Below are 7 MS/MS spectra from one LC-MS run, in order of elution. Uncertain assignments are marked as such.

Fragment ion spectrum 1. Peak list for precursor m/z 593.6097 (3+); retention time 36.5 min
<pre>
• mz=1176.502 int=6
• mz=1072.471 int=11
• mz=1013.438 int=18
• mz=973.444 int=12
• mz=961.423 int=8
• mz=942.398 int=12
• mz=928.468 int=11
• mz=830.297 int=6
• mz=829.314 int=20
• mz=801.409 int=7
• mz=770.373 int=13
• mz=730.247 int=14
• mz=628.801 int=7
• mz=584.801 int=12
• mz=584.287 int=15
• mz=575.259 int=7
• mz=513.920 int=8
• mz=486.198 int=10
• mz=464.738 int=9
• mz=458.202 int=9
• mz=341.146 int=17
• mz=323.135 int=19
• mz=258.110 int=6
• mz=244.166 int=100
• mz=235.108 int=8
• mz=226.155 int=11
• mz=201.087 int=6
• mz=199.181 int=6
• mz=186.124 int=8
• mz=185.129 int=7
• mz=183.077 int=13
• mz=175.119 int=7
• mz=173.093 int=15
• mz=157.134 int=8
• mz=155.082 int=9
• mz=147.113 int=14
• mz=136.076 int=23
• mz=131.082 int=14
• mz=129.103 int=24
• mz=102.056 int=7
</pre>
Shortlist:
- EAGTYAIVC(cam)ETHSDPK with an M+1 precursor | 0.90
Theoretical neutral mass: 1776.7989 Da; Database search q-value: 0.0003; Precursor neutral mass: 1777.807 Da (M+1 peak)
What each peak is:
<pre>
• mz=1176.502 int=6 "n/a"
• mz=1072.471 int=11 "y9"
• mz=1013.438 int=18 "n/a"
• mz=973.444 int=12 "n/a"
• mz=961.423 int=8 "n/a"
• mz=942.398 int=12 "n/a"
• mz=928.468 int=11 "n/a"
• mz=830.297 int=6 "n/a"
• mz=829.314 int=20 "n/a"
• mz=801.409 int=7 "n/a"
• mz=770.373 int=13 "n/a"
• mz=730.247 int=14 "n/a"
• mz=628.801 int=7 "y11 2+"
• mz=584.801 int=12 "n/a"
• mz=584.287 int=15 "n/a"
• mz=575.259 int=7 "n/a"
• mz=513.920 int=8 "n/a"
• mz=486.198 int=10 "n/a"
• mz=464.738 int=9 "n/a"
• mz=458.202 int=9 "n/a"
• mz=341.146 int=17 "b4-H2O"
• mz=323.135 int=19 "n/a"
• mz=258.110 int=6 "b3"
• mz=244.166 int=100 "y2"
• mz=235.108 int=8 "internal YA"
• mz=226.155 int=11 "y2-H2O"
• mz=201.087 int=6 "b2"
• mz=199.181 int=6 "n/a"
• mz=186.124 int=8 "n/a"
• mz=185.129 int=7 "internal AI"
• mz=183.077 int=13 "b2-H2O"
• mz=175.119 int=7 "n/a"
• mz=173.093 int=15 "a2"
• mz=157.134 int=8 "internal AI-CO"
• mz=155.082 int=9 "n/a"
• mz=147.113 int=14 "y1"
• mz=136.076 int=23 "Y immonium"
• mz=131.082 int=14 "n/a"
• mz=129.103 int=24 "y1-H2O"
• mz=102.056 int=7 "a1"
</pre>

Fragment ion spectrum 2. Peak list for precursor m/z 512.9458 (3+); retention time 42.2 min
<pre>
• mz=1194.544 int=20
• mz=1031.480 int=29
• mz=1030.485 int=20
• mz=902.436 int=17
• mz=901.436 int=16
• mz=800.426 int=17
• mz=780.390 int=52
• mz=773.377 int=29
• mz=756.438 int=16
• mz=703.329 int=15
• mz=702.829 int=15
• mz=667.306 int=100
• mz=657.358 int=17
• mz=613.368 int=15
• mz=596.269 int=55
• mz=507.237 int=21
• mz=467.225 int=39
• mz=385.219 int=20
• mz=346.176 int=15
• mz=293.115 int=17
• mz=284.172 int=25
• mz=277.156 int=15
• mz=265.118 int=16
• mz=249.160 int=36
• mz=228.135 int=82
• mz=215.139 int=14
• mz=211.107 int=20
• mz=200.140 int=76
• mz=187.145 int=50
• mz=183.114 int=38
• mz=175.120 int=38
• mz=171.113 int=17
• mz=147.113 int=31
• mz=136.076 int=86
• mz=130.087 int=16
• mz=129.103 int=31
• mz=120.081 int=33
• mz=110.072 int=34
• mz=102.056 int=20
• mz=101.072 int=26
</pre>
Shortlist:
- EKIQSAVLAEYER with an M+1 precursor | 0.98
Theoretical neutral mass: 1534.7991 Da; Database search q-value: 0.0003; Precursor neutral mass: 1535.816 Da (M+1 peak)
What each peak is:
<pre>
• mz=1194.544 int=20 "n/a"
• mz=1031.480 int=29 "n/a"
• mz=1030.485 int=20 "n/a"
• mz=902.436 int=17 "n/a"
• mz=901.436 int=16 "n/a"
• mz=800.426 int=17 "n/a"
• mz=780.390 int=52 "y6"
• mz=773.377 int=29 "n/a"
• mz=756.438 int=16 "n/a"
• mz=703.329 int=15 "n/a"
• mz=702.829 int=15 "n/a"
• mz=667.306 int=100 "y5"
• mz=657.358 int=17 "b6"
• mz=613.368 int=15 "n/a"
• mz=596.269 int=55 "y4"
• mz=507.237 int=21 "n/a"
• mz=467.225 int=39 "y3"
• mz=385.219 int=20 "n/a"
• mz=346.176 int=15 "n/a"
• mz=293.115 int=17 "n/a"
• mz=284.172 int=25 "n/a"
• mz=277.156 int=15 "n/a"
• mz=265.118 int=16 "n/a"
• mz=249.160 int=36 "n/a"
• mz=228.135 int=82 "n/a"
• mz=215.139 int=14 "n/a"
• mz=211.107 int=20 "n/a"
• mz=200.140 int=76 "n/a"
• mz=187.145 int=50 "n/a"
• mz=183.114 int=38 "n/a"
• mz=175.120 int=38 "y1"
• mz=171.113 int=17 "n/a"
• mz=147.113 int=31 "n/a"
• mz=136.076 int=86 "Y immonium"
• mz=130.087 int=16 "n/a"
• mz=129.103 int=31 "n/a"
• mz=120.081 int=33 "n/a"
• mz=110.072 int=34 "n/a"
• mz=102.056 int=20 "a1"
• mz=101.072 int=26 "Q immonium"
</pre>

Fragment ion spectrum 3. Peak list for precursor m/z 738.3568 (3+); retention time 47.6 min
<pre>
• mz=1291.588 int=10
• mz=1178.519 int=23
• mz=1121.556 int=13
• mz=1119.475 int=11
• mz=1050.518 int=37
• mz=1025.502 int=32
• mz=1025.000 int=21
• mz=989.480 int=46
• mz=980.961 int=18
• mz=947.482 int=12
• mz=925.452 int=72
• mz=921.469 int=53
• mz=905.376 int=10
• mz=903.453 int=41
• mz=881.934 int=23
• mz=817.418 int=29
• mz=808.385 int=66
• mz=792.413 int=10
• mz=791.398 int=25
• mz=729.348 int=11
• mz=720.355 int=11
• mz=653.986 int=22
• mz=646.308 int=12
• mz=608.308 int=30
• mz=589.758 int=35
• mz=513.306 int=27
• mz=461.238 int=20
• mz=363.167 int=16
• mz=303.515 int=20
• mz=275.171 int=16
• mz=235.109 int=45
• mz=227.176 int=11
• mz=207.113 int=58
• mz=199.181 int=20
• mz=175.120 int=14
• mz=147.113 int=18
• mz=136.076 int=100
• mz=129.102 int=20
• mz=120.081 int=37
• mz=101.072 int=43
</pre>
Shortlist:
- YAQSEAERNEIIAEFGEGAK with an M+1 precursor | 0.99
Theoretical neutral mass: 2211.0444 Da; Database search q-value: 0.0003; Precursor neutral mass: 2212.049 Da (M+1 peak)
What each peak is:
<pre>
• mz=1291.588 int=10 "b11"
• mz=1178.519 int=23 "b10"
• mz=1121.556 int=13 "n/a"
• mz=1119.475 int=11 "n/a"
• mz=1050.518 int=37 "n/a"
• mz=1025.502 int=32 "y19 2+ isotope"
• mz=1025.000 int=21 "y19 2+"
• mz=989.480 int=46 "y18 2+"
• mz=980.961 int=18 "y18-NH3 2+"
• mz=947.482 int=12 "n/a"
• mz=925.452 int=72 "y17 2+"
• mz=921.469 int=53 "y9"
• mz=905.376 int=10 "n/a"
• mz=903.453 int=41 "y9-H2O"
• mz=881.934 int=23 "y16 2+"
• mz=817.418 int=29 "y15 2+"
• mz=808.385 int=66 "y8"
• mz=792.413 int=10 "n/a"
• mz=791.398 int=25 "n/a"
• mz=729.348 int=11 "b13-H2O 2+"
• mz=720.355 int=11 "n/a"
• mz=653.986 int=22 "n/a"
• mz=646.308 int=12 "n/a"
• mz=608.308 int=30 "y6"
• mz=589.758 int=35 "b10 2+"
• mz=513.306 int=27 "n/a"
• mz=461.238 int=20 "y5"
• mz=363.167 int=16 "b3"
• mz=303.515 int=20 "n/a"
• mz=275.171 int=16 "y3"
• mz=235.109 int=45 "b2"
• mz=227.176 int=11 "internal II"
• mz=207.113 int=58 "a2"
• mz=199.181 int=20 "internal II-CO"
• mz=175.120 int=14 "n/a"
• mz=147.113 int=18 "y1"
• mz=136.076 int=100 "Y immonium"
• mz=129.102 int=20 "y1-H2O"
• mz=120.081 int=37 "F immonium"
• mz=101.072 int=43 "Q immonium"
</pre>

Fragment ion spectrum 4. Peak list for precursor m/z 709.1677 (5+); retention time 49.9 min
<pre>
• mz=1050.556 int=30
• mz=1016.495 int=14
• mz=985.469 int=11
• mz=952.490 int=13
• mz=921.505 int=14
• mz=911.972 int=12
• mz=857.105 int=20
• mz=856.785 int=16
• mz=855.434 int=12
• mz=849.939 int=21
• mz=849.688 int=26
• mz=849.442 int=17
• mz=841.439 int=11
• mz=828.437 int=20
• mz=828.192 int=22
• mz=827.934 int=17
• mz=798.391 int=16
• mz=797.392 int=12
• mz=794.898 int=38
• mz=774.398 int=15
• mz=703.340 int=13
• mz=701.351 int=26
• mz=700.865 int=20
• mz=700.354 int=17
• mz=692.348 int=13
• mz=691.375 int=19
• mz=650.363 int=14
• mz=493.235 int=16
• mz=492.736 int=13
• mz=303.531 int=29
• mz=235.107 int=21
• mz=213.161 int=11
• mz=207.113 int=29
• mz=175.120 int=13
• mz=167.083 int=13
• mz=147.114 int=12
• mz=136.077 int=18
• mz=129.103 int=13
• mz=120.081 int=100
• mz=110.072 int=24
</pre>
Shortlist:
- FSTITHSVTPPHHPTSILGAW(diox)IINHQYEAVR | 0.35
Precursor neutral mass: 3540.802 Da
What each peak is:
<pre>
• mz=1050.556 int=30 "y18 2+"
• mz=1016.495 int=14 "y8"
• mz=985.469 int=11 "n/a"
• mz=952.490 int=13 "y25 3+"
• mz=921.505 int=14 "n/a"
• mz=911.972 int=12 "b17-H2O 2+"
• mz=857.105 int=20 "n/a"
• mz=856.785 int=16 "y22 3+"
• mz=855.434 int=12 "b8-H2O"
• mz=849.939 int=21 "n/a"
• mz=849.688 int=26 "n/a"
• mz=849.442 int=17 "n/a"
• mz=841.439 int=11 "n/a"
• mz=828.437 int=20 "n/a"
• mz=828.192 int=22 "n/a"
• mz=827.934 int=17 "n/a"
• mz=798.391 int=16 "n/a"
• mz=797.392 int=12 "n/a"
• mz=794.898 int=38 "y13 2+"
• mz=774.398 int=15 "n/a"
• mz=703.340 int=13 "n/a"
• mz=701.351 int=26 "n/a"
• mz=700.865 int=20 "n/a"
• mz=700.354 int=17 "n/a"
• mz=692.348 int=13 "n/a"
• mz=691.375 int=19 "n/a"
• mz=650.363 int=14 "n/a"
• mz=493.235 int=16 "n/a"
• mz=492.736 int=13 "n/a"
• mz=303.531 int=29 "n/a"
• mz=235.107 int=21 "b2"
• mz=213.161 int=11 "n/a"
• mz=207.113 int=29 "a2"
• mz=175.120 int=13 "y1"
• mz=167.083 int=13 "n/a"
• mz=147.114 int=12 "n/a"
• mz=136.077 int=18 "Y immonium"
• mz=129.103 int=13 "n/a"
• mz=120.081 int=100 "F immonium"
• mz=110.072 int=24 "H immonium"
</pre>

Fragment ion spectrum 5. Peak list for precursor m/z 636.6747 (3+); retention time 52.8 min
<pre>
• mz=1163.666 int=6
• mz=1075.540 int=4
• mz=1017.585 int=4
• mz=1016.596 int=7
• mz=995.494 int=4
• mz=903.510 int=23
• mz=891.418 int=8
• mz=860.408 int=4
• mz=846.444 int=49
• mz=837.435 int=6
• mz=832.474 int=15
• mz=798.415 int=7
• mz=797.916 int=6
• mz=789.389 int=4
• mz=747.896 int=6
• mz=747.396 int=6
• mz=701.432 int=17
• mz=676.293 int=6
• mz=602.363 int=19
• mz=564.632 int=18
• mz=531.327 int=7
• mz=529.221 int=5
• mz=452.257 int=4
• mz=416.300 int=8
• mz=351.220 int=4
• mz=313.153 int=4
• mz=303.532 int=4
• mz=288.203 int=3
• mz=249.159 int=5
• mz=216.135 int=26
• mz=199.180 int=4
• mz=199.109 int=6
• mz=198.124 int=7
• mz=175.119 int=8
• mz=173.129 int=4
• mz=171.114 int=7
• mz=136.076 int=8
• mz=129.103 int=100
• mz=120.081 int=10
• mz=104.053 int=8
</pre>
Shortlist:
- SKPTNSEFIAMVADKLR with an M+1 precursor | 0.99
Theoretical neutral mass: 1905.9982 Da; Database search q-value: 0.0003; Precursor neutral mass: 1907.002 Da (M+1 peak)
What each peak is:
<pre>
• mz=1163.666 int=6 "y10"
• mz=1075.540 int=4 "b10"
• mz=1017.585 int=4 "n/a"
• mz=1016.596 int=7 "y9"
• mz=995.494 int=4 "n/a"
• mz=903.510 int=23 "y8"
• mz=891.418 int=8 "b8"
• mz=860.408 int=4 "n/a"
• mz=846.444 int=49 "y15 2+"
• mz=837.435 int=6 "y15-H2O 2+"
• mz=832.474 int=15 "y7"
• mz=798.415 int=7 "y14 2+ isotope"
• mz=797.916 int=6 "y14 2+"
• mz=789.389 int=4 "n/a"
• mz=747.896 int=6 "y13 2+ isotope"
• mz=747.396 int=6 "y13 2+"
• mz=701.432 int=17 "y6"
• mz=676.293 int=6 "internal PTNSEF"
• mz=602.363 int=19 "y5"
• mz=564.632 int=18 "y15 3+"
• mz=531.327 int=7 "y4"
• mz=529.221 int=5 "n/a"
• mz=452.257 int=4 "y8 2+"
• mz=416.300 int=8 "y3"
• mz=351.220 int=4 "y6 2+"
• mz=313.153 int=4 "internal PTN"
• mz=303.532 int=4 "n/a"
• mz=288.203 int=3 "y2"
• mz=249.159 int=5 "n/a"
• mz=216.135 int=26 "b2"
• mz=199.180 int=4 "n/a"
• mz=199.109 int=6 "b2-NH3"
• mz=198.124 int=7 "b2-H2O"
• mz=175.119 int=8 "y1"
• mz=173.129 int=4 "n/a"
• mz=171.114 int=7 "internal VA"
• mz=136.076 int=8 "n/a"
• mz=129.103 int=100 "n/a"
• mz=120.081 int=10 "F immonium"
• mz=104.053 int=8 "M immonium"
</pre>

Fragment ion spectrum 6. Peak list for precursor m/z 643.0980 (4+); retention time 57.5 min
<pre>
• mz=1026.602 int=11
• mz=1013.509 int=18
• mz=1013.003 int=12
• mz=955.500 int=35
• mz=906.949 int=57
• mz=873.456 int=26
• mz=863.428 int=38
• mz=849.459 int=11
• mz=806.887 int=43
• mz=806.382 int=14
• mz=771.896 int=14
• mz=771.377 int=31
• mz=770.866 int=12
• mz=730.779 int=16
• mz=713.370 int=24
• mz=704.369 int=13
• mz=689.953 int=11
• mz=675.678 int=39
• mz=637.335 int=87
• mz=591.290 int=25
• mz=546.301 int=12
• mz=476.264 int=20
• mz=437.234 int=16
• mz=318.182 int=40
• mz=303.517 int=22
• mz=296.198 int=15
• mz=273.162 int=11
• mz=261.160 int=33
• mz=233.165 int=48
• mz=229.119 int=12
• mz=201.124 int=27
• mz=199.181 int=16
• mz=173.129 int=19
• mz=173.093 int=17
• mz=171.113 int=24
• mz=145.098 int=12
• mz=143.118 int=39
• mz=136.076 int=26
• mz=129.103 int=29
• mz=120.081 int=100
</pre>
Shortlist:
- GLFIIDPDGVLKYQVVNHNDVGR with an M+1 precursor | 0.80
Precursor neutral mass: 2568.363 Da (M+1 peak)
What each peak is:
<pre>
• mz=1026.602 int=11 "n/a"
• mz=1013.509 int=18 "y18 2+ isotope"
• mz=1013.003 int=12 "y18 2+"
• mz=955.500 int=35 "y17 2+"
• mz=906.949 int=57 "n/a"
• mz=873.456 int=26 "n/a"
• mz=863.428 int=38 "n/a"
• mz=849.459 int=11 "y15 2+"
• mz=806.887 int=43 "n/a"
• mz=806.382 int=14 "n/a"
• mz=771.896 int=14 "n/a"
• mz=771.377 int=31 "n/a"
• mz=770.866 int=12 "n/a"
• mz=730.779 int=16 "n/a"
• mz=713.370 int=24 "y19 3+"
• mz=704.369 int=13 "n/a"
• mz=689.953 int=11 "n/a"
• mz=675.678 int=39 "y18 3+"
• mz=637.335 int=87 "y17 3+"
• mz=591.290 int=25 "n/a"
• mz=546.301 int=12 "n/a"
• mz=476.264 int=20 "n/a"
• mz=437.234 int=16 "n/a"
• mz=318.182 int=40 "b3"
• mz=303.517 int=22 "n/a"
• mz=296.198 int=15 "n/a"
• mz=273.162 int=11 "n/a"
• mz=261.160 int=33 "internal LF"
• mz=233.165 int=48 "internal LF-CO"
• mz=229.119 int=12 "internal ID"
• mz=201.124 int=27 "internal ID-CO"
• mz=199.181 int=16 "n/a"
• mz=173.129 int=19 "n/a"
• mz=173.093 int=17 "n/a"
• mz=171.113 int=24 "b2"
• mz=145.098 int=12 "n/a"
• mz=143.118 int=39 "a2"
• mz=136.076 int=26 "Y immonium"
• mz=129.103 int=29 "n/a"
• mz=120.081 int=100 "F immonium"
</pre>

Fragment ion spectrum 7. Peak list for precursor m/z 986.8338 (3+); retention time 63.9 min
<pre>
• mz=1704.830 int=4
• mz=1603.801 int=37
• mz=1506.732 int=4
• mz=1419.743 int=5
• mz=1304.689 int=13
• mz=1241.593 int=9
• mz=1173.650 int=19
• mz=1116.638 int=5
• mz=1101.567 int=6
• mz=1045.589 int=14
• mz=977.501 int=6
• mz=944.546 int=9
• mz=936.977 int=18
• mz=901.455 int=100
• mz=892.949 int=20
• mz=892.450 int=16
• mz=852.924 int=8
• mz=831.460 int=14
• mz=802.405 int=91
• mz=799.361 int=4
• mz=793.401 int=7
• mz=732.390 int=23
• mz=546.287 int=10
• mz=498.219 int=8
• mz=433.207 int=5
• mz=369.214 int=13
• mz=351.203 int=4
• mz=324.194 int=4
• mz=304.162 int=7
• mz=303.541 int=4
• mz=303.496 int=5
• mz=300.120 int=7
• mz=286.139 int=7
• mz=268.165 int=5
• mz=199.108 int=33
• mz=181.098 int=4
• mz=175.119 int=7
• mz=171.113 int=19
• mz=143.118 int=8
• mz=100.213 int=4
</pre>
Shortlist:
- GIDIDELPYVINFNLPNEPETYVHR with an M+1 precursor | 0.90
Theoretical neutral mass: 2956.4607 Da; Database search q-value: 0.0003; Precursor neutral mass: 2957.480 Da (M+1 peak)
What each peak is:
<pre>
• mz=1704.830 int=4 "n/a"
• mz=1603.801 int=37 "b14"
• mz=1506.732 int=4 "n/a"
• mz=1419.743 int=5 "n/a"
• mz=1304.689 int=13 "n/a"
• mz=1241.593 int=9 "y10"
• mz=1173.650 int=19 "n/a"
• mz=1116.638 int=5 "n/a"
• mz=1101.567 int=6 "n/a"
• mz=1045.589 int=14 "n/a"
• mz=977.501 int=6 "n/a"
• mz=944.546 int=9 "n/a"
• mz=936.977 int=18 "n/a"
• mz=901.455 int=100 "y7"
• mz=892.949 int=20 "n/a"
• mz=892.450 int=16 "n/a"
• mz=852.924 int=8 "n/a"
• mz=831.460 int=14 "n/a"
• mz=802.405 int=91 "n/a"
• mz=799.361 int=4 "n/a"
• mz=793.401 int=7 "n/a"
• mz=732.390 int=23 "n/a"
• mz=546.287 int=10 "n/a"
• mz=498.219 int=8 "n/a"
• mz=433.207 int=5 "n/a"
• mz=369.214 int=13 "n/a"
• mz=351.203 int=4 "n/a"
• mz=324.194 int=4 "n/a"
• mz=304.162 int=7 "n/a"
• mz=303.541 int=4 "n/a"
• mz=303.496 int=5 "n/a"
• mz=300.120 int=7 "n/a"
• mz=286.139 int=7 "b3"
• mz=268.165 int=5 "n/a"
• mz=199.108 int=33 "n/a"
• mz=181.098 int=4 "n/a"
• mz=175.119 int=7 "y1"
• mz=171.113 int=19 "b2"
• mz=143.118 int=8 "a2"
• mz=100.213 int=4 "n/a"
</pre>

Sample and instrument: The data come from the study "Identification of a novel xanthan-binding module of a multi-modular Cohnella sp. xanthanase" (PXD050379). Sample origin: Cohnella sp. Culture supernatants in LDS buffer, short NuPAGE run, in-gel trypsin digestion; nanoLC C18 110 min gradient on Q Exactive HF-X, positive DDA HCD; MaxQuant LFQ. Conditions of this sample: strain: 56 VKM B-36720; genome: JAZDQE000000000; material: culture supernatant (secretome); extract: in-gel tryptic digest. The proteins were cleaved with trypsin. The data were collected using HCD fragmentation.